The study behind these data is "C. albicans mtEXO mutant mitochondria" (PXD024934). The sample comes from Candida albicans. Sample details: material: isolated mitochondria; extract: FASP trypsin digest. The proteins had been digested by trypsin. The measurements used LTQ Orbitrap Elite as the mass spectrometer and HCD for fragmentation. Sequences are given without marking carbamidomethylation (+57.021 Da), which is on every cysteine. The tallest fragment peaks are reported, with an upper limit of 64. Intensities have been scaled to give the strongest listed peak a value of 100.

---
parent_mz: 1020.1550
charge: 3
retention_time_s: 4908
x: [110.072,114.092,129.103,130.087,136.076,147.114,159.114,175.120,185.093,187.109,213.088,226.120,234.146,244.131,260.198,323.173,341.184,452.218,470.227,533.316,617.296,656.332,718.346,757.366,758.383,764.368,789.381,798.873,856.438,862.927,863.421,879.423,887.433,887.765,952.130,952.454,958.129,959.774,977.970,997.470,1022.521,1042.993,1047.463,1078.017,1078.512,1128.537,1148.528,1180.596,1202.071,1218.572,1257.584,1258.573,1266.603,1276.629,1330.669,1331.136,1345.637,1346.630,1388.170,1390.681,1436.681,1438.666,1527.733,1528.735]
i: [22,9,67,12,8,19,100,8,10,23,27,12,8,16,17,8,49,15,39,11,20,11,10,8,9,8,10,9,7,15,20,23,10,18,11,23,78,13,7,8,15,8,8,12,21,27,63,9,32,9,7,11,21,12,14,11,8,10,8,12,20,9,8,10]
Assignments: 147.114 is y1 +K, 260.198 is y2 +I, 533.316 is y4 +CI, 879.423 is y6 +CW, 1148.528 is y9 +PGD, 1276.629 is y10 +K, 1390.681 is y11 +N, 1527.733 is y12 +H, 764.368 is y12++, 977.970 is y16++, 1078.017 is y18++ +AE, 1128.537 is y19++ +T, 1202.071 is y20++ +F, 1266.603 is y21++ +E, 1388.170 is y23++ +DK, 1436.681 is y24++ +P, 958.129 is y24+++, 187.109 is b2 +SV, 656.332 is b6, 617.296 is b11++, 129.103 is y1-H2O, 130.087 is y1-NH3, 1257.584 is y21-H2O++, 887.433 is b8-NH3, 757.366 is b14-H2O++, 159.114 is a2, 185.093 is internal PD-CO, 213.088 is internal PD, 244.131 is internal DK, 341.184 is internal PDK, 470.227 is internal PDKE, 718.346 is internal PDKEFT, 110.072 is imm(H), 1078.512 is y18++ isotope, 1528.735 is y12 isotope
First choice: SVPDKEFTAEEVAQHNKPGDCWCIIK
Certainty: very high, 99%
Alternative assignments: n/a
Molecular formula: C133H204N36O43S2 | Intensity explained: 72% | Organism: Candida albicans | Observed mass: 3057.443 Da | Specificity: one end was not made by the enzyme